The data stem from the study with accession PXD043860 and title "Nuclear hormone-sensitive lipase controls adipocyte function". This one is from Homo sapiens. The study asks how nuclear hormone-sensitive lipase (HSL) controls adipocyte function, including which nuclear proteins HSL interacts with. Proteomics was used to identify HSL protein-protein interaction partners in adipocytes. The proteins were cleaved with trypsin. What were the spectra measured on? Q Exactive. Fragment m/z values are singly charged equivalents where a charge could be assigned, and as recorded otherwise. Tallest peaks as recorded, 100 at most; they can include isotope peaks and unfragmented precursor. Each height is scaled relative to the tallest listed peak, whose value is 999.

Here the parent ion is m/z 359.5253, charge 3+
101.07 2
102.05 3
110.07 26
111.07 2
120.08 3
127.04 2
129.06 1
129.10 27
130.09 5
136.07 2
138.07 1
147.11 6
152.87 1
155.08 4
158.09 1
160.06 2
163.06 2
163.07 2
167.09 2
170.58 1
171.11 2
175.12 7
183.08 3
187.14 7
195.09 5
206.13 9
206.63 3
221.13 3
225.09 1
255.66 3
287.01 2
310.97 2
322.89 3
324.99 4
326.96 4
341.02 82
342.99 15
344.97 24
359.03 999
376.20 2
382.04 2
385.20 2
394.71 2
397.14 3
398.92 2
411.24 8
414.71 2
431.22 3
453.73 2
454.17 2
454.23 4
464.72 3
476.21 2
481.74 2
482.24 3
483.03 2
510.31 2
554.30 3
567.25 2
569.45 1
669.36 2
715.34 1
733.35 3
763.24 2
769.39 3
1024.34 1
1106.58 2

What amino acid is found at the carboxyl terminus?
Arginine (R).

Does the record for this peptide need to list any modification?
None to report.

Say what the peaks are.
y_1 +R at 175.12, y_3 +HV at 411.24, y_3^2 at 206.13, y_4 +V at 510.31, y_4^2 at 255.66, y_7 +GSD at 769.39, y_7^2 at 385.20, y_8^2 +H at 453.73, y_9^2 +G at 482.24, b_2 +LG at 171.11, b_6 at 567.25, y_1-17 at 158.09, y_7-18^2 at 376.20, int. HGSD at 397.14, immonium H at 110.07, immonium H iso1 at 111.07, y_3^2 iso1 at 206.63

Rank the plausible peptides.
LGHGSDVHVR - high, 99%

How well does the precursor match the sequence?
Referenced to the computed m/z of 359.5247, the error is +1.7 ppm.

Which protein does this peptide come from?
E3 ubiquitin-protein ligase HERC2 (HERC2, O95714), residues 3237 to 3246.

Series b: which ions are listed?
b2 and b6.